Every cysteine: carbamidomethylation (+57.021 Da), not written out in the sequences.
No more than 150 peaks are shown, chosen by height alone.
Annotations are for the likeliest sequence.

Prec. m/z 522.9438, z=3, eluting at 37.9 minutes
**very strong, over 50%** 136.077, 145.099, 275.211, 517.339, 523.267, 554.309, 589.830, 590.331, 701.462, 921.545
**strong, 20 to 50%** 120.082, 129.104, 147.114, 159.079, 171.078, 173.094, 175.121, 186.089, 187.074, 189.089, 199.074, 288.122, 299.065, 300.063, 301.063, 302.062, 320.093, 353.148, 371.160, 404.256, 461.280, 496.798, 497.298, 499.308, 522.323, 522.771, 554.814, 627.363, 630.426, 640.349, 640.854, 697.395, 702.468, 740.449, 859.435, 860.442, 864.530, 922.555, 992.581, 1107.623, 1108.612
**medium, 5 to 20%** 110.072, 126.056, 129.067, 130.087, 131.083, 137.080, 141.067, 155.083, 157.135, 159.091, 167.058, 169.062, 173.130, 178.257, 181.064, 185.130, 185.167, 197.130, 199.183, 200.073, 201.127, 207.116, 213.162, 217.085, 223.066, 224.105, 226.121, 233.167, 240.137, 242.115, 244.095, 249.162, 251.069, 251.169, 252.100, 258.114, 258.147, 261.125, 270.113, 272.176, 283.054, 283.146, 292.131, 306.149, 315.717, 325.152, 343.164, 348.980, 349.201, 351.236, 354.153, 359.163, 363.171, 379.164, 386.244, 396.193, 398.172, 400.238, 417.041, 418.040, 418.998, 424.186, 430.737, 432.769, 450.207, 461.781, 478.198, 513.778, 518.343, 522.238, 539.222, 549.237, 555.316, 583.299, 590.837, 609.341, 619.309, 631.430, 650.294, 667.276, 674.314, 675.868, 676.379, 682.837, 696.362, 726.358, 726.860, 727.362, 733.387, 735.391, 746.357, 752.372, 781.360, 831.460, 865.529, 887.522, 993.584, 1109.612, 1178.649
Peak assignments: y1 +K = 147.114, y2 +K = 275.211, y3 +E = 404.256, y4 +L = 517.339, y5 +I = 630.426, y5^2+ = 315.717, y6 +A = 701.462, y6^2+ = 351.236, y7 +Y = 864.530, y7^2+ = 432.769, y8 +G = 921.545, y8^2+ = 461.280, y9 +A = 992.581, y9^2+ = 496.798, y10 +D = 1107.623, y10^2+ = 554.309, y11 +A = 1178.649, y11^2+ = 589.830, y12^2+ +T = 640.349, y13^2+ +A = 675.868, b2 +ES = 217.085, b3 +A = 288.122, y1-18 = 129.104, y1-17 = 130.087, y3-18 = 386.244, b2-18 = 199.074, b3-18 = 270.113, b4-18 = 371.160, a2 = 189.089, AG internal = 129.067, SA-28 internal = 131.083, SA-18 internal = 141.067, AT-28 internal = 145.099, AT-18 internal = 155.083, AI-28 internal = 157.135, SA internal = 159.079, AT internal = 173.094, AI internal = 185.130, AD internal = 187.074, EK-18 internal = 240.137, DAG internal = 244.095, EK internal = 258.147, AGY internal = 292.131, ATAD internal = 359.163, AGYA internal = 363.171, imm(Y) = 136.077, imm(Y) isotope = 137.080, y8^2+ isotope = 461.781, y9^2+ isotope = 497.298, y4 isotope = 518.343, y10^2+ isotope = 554.814, y10^2+ 2nd isotope = 555.316, y11^2+ isotope = 590.331, y11^2+ 2nd isotope = 590.837, y5 isotope = 631.430, y12^2+ isotope = 640.854, y6 isotope = 702.468, y7 isotope = 865.529, y8 isotope = 922.555, y9 isotope = 993.584
Candidate peptides:
1) ESATADAGYAILEKK	near certain
Chemical formula: C68H111N17O25 | Precursor error: +10.1 ppm | Explained intensity: 55% | Taxon: Homo sapiens | Neutral mass: 1565.810 Da | Order not fixed by the main ion series: E1-S2

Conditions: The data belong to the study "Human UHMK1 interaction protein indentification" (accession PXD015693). organism=Homo sapiens. Conditions of this sample: strain: HEK293T; material: cells; extract: anti-Flag M2 immunoprecipitate, SDS-PAGE gel; method: LCQ Classic ion trap MS/MS. The proteins underwent trypsin digestion. Fragmentation | HCD.